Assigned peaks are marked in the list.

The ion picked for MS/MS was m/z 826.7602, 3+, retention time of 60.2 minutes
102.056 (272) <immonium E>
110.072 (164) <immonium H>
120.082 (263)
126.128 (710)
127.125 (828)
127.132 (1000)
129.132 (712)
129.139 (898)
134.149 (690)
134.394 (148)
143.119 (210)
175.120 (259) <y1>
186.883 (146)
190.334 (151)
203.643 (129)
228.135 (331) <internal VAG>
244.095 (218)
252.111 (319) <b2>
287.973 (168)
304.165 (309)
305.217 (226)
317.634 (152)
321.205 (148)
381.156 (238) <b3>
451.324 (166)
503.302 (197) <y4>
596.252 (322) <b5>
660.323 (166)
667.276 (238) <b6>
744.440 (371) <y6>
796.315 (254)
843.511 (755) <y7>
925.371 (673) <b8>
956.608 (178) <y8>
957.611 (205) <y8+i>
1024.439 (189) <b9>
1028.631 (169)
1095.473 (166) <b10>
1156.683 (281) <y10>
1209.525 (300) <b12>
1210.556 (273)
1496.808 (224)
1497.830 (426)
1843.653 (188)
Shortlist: {"NHENTAEEVAGGIEAIVQLINTR": 0.99}
Chemical formula: C104H172N32O38
Theoretical neutral mass: 2477.2510 Da
Precursor error: +3.1 ppm
Intensity explained: 38%
Bonds covered: 14 of 22
Protein match: Platelet-activating factor acetylhydrolase IB subunit alpha2 (Pafah1b2, Q61206)
Precursor neutral mass: 2477.259 Da
Order taken from the database: N1-H2, N4-T5, E14-A15, Q18-L19, I20-T22

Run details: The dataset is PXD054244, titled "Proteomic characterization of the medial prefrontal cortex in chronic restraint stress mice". The sample is from Mus musculus. Conditions of this sample: material: medial prefrontal cortex. Digested with trypsin. What were the spectra measured on? Orbitrap Fusion Lumos.